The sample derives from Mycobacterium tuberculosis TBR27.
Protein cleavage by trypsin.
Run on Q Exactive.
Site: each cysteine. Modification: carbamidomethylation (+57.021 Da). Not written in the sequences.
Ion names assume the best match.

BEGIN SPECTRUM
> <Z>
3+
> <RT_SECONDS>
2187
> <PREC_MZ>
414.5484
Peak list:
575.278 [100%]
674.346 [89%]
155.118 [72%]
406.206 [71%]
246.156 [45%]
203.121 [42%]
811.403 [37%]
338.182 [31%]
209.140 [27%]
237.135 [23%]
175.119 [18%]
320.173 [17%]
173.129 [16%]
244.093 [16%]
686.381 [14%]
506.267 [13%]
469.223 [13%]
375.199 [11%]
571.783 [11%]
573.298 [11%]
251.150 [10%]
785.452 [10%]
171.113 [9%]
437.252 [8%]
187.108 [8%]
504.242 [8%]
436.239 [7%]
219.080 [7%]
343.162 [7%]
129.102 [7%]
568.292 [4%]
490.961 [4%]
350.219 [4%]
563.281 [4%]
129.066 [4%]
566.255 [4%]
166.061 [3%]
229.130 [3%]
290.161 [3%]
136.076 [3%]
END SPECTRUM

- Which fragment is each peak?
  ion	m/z
y1 +R	175.119
y2 +A	246.156
y3 +E	375.199
y4 +E	504.242
y5 +A	575.278
y6 +V	674.346
y7 +H	811.403
y7 2+	406.206
y9 2+ +SI	506.267
y10 2+ +M	571.783
b5	568.292
y2-NH3	229.130
a2	203.121
int(HV-CO)	209.140
int(MS)	219.080
int(HV)	237.135
int(IH)	251.150
int(SIH-H2O)	320.173
int(SIH)	338.182
int(IHV)	350.219
int(SIHV)	437.252
int(MSIH)	469.223

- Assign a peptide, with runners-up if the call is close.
  VMSIHVAEEAR - 0.99
Likely co-fragmented peptide: LGADVVLHSTTK/3 at m/z 414.23, with b2 171.113, y4 436.239, y5 573.298, y6 686.381, y7 785.452